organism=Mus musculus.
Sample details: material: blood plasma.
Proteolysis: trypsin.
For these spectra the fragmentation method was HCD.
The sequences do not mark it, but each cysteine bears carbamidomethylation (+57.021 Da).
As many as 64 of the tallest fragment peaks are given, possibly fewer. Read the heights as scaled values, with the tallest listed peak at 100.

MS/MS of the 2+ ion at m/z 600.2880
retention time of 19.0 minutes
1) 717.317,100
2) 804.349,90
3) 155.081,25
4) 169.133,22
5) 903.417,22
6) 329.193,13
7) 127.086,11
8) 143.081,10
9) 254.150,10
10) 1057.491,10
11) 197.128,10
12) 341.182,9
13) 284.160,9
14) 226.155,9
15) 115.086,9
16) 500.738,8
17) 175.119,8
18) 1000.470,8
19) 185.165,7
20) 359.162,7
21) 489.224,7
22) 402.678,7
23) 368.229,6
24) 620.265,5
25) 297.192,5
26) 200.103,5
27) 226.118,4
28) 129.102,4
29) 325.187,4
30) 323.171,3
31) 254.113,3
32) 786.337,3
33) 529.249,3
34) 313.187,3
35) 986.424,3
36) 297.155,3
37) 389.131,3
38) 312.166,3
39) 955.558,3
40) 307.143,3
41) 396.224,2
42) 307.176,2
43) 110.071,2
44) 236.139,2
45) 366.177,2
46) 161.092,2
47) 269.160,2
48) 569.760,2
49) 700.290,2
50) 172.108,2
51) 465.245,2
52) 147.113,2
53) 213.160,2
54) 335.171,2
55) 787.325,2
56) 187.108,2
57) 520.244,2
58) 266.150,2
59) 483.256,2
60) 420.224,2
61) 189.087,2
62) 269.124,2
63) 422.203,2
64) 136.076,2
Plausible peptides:
- AAGPVSPMCPGR 0.99
Modified residues: only the fixed ones
Chemical formula: C49H82N16O15S2
Share of listed intensity explained: 86%
Backbone bonds with an ion: 9 of 11
Protein match: Alpha-2-HS-glycoprotein (Ahsg, P29699)
Residues: 328-339
Taxon: Mus musculus
Measured neutral mass: 1198.561 Da
Specificity: one end was not made by the enzyme
Ions assigned:
- 175.119: y1
- 329.193: y3
- 489.224: y4
- 620.265: y5
- 717.317: y6
- 359.162: y6++
- 804.349: y7
- 402.678: y7++
- 903.417: y8
- 1000.470: y9
- 500.738: y9++
- 1057.491: y10
- 529.249: y10++
- 143.081: b2
- 200.103: b3
- 297.155: b4
- 396.224: b5
- 483.256: b6
- 312.166: y3-NH3
- 700.290: y6-NH3
- 786.337: y7-H2O
- 787.325: y7-NH3
- 520.244: y10-H2O++
- 465.245: b6-H2O
- 115.086: a2
- 172.108: a3
- 269.160: a4
- 368.229: a5
- 127.086: int GP-CO
- 155.081: int GP
- 169.133: int PV-CO
- 187.108: int VS
- 197.128: int PV
- 226.118: int AGP
- 254.150: int GPV
- 266.150: int PVS-H2O
- 284.160: int PVS
- 325.187: int AGPV
- 341.182: int GPVS
- 389.131: int PMC